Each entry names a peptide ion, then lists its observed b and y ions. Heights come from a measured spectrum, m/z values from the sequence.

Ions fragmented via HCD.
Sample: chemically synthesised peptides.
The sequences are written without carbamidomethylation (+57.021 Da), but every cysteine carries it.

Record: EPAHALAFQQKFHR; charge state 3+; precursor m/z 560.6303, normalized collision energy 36
175.119 69 y1+
227.103 7 b2+
294.174 9 y4++
298.140 2 b3+
312.178 34 y2+
459.246 100 y3+
495.767 14 y7++
531.286 21 y8++
587.341 77 y4+
587.828 18 y9++
611.322 3 b11++
619.320 2 b6+
623.346 36 y10++
690.357 12 b7+
691.876 18 y11++
715.400 70 y5+
727.394 10 y12++
837.425 9 b8+
843.458 30 y6+
990.527 18 y7+
1061.564 22 y8+
1174.648 11 y9+
1245.685 10 y10+

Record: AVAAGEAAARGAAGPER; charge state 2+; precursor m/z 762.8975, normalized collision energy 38
171.113 100 b2+
175.119 98 y1+
242.150 83 b3+
304.162 3 y2+
313.187 9 b4+
370.208 6 b5+
401.214 11 y3+
407.220 3 y8++
442.738 4 y9++
458.236 18 y4+
478.257 7 y10++
499.251 10 b6+
513.776 54 y11++
529.273 14 y5+
570.288 4 b7+
578.297 3 y12++
600.310 7 y6+
606.808 6 y13++
641.325 6 b8+
642.326 12 y14++
657.331 49 y7+
677.845 25 y15++
727.379 8 y16++
868.464 16 b10+
996.522 5 b12+
1067.559 10 b13+
1124.581 13 b14+
1212.608 3 y13+
1221.633 6 b15+
1283.645 4 y14+
1350.676 28 b16+
1354.682 4 y15+

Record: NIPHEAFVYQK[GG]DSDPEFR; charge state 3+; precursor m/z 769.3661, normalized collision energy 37
175.119 8 y1+
228.134 4 b2+
322.187 22 y2+
451.230 1 y3+
548.283 100 y4+
591.289 2 b5+
662.326 4 b6+
663.310 4 y5+
750.342 14 y6+
809.394 6 b7+
865.369 18 y7+
908.462 4 b8+
1107.506 10 y8+
1235.565 3 y9+
1398.628 4 y10+
1644.765 1 y12+
1715.802 2 y13+

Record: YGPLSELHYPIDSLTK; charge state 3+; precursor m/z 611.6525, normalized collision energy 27
147.113 5 y1+
221.092 25 b2+
248.160 5 y2+
318.145 7 b3+
387.224 15 y7++
431.229 2 b4+
448.277 10 y4+
449.227 5 b8++
468.755 7 y8++
530.759 3 b9++
537.285 8 y9++
563.304 5 y5+
593.827 10 y10++
658.348 7 y11++
676.388 3 y6+
693.340 2 b12++
701.864 69 y12++
758.406 36 y13++
760.388 2 b7+
773.440 61 y7+
806.933 70 y14++
835.443 100 y15++
897.446 8 b8+
936.504 18 y8+
1073.563 7 y9+
1186.647 3 y10+

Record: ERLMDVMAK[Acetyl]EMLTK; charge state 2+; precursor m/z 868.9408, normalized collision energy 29
147.113 54 y1+
248.160 100 y2+
361.245 22 y3+
492.285 44 y4+
558.781 48 b9++
621.328 14 y5+
623.302 94 b10++
645.302 97 b5+
744.371 16 b6+
745.364 13 b12++
804.419 59 y13++
875.411 20 b7+
946.448 41 b8+
1092.579 46 y9+
1116.554 37 b9+
1245.597 88 b10+
1376.637 76 b11+
1489.721 37 b12+
1590.769 13 b13+

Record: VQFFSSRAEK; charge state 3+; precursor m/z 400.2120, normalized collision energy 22
147.113 3 y1+
228.134 17 b2+
339.182 4 y6++
375.203 1 b3+
412.717 12 y7++
486.251 100 y8++
550.280 26 y9++
590.326 2 y5+
677.358 13 y6+
824.426 5 y7+

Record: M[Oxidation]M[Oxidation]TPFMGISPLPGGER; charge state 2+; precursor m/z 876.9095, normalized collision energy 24
175.119 6 y1+
295.078 68 b2+
361.183 5 y3+
396.126 58 b3+
418.204 5 y4+
515.257 100 y5+
640.247 12 b5+
679.350 11 y13++
725.394 60 y7+
729.874 20 y14++
771.287 14 b6+
812.426 91 y8+
828.309 3 b7+
925.510 11 y9+
941.393 18 b8+
982.532 63 y10+
1028.425 11 b9+
1113.572 23 y11+
1238.562 15 b11+
1260.641 3 y12+
1357.693 94 y13+
1458.741 15 y14+

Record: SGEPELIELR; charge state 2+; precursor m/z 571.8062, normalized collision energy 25
145.061 8 b2+
175.119 1 y1+
274.103 12 b3+
288.203 4 y2+
417.246 8 y3+
435.258 100 y7++
530.330 7 y4+
613.283 2 b6+
643.414 6 y5+
772.456 3 y6+
869.509 26 y7+

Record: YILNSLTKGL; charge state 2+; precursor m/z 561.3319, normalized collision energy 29
132.102 3 y1+
189.123 4 y2+
277.155 57 b2+
317.218 15 y3+
390.239 6 b3+
418.266 13 y4+
423.258 4 y8++
479.800 1 y9++
495.785 1 b9++
504.282 2 b4+
531.350 8 y5+
591.314 2 b5+
618.382 22 y6+
704.398 1 b6+
732.425 39 y7+
845.509 100 y8+
958.593 7 y9+
990.562 3 b9+

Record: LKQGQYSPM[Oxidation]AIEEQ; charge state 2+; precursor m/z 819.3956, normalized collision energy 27
147.076 100 y1+
242.186 23 b2+
276.119 37 y2+
370.245 10 b3+
405.162 29 y3+
427.266 3 b4+
518.246 13 y4+
525.258 11 b9++
555.325 16 b5+
560.776 35 b10++
589.283 8 y5+
617.318 12 b11++
681.840 20 b12++
718.388 37 b6+
736.318 2 y6+
746.361 18 b13++
805.420 55 b7+
833.371 57 y7+
902.473 3 b8+
920.403 18 y8+
1049.508 16 b9+
1083.466 4 y9+
1120.546 37 b10+
1211.525 1 y10+
1233.630 72 b11+
1268.546 2 y11+
1362.672 44 b12+
1396.605 8 y12+
1491.715 21 b13+

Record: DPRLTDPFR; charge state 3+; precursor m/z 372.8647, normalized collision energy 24
175.119 9 y1+
210.124 36 y3++
267.637 2 y4++
292.164 12 b5++
322.187 17 y2+
349.677 4 b6++
369.188 10 b3+
419.240 100 y3+
452.754 4 y7++
482.272 10 b4+
501.280 5 y8++
534.267 11 y4+
583.320 27 b5+
635.315 3 y5+
698.347 4 b6+

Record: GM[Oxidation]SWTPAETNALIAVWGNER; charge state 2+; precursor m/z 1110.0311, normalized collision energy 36
175.119 37 y1+
205.064 35 b2+
292.096 35 b3+
304.162 7 y2+
418.204 4 y3+
475.226 40 y4+
579.223 4 b5+
661.305 80 y5+
760.374 34 y6+
831.411 80 y7+
944.495 42 y8+
1057.579 28 y9+
1128.616 22 y10+
1242.659 21 y11+
1343.707 39 y12+
1472.749 18 y13+
1543.786 9 y14+
1640.839 100 y15+
1741.887 11 y16+

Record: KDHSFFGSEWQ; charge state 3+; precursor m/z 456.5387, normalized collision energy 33
147.076 100 y1+
244.129 3 b2+
308.148 1 b5++
333.156 5 y2+
381.188 5 b3+
381.682 3 b6++
410.193 4 b7++
453.709 10 b8++
468.220 3 b4+
518.230 8 b9++
611.270 1 b10++
615.289 5 b5+
762.357 4 b6+
819.378 4 b7+
906.410 6 b8+
1035.453 11 b9+

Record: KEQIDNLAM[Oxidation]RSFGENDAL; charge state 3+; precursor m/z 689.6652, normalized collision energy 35
132.102 100 y1+
203.139 30 y2+
258.145 14 b2+
364.682 6 b6++
386.203 20 b3+
499.287 14 b4+
614.314 28 b5+
651.827 11 b11++
725.361 11 b12++
728.357 46 b6+
753.872 8 b13++
818.393 26 b14++
841.441 18 b7+
912.479 8 b8+
932.928 38 b16++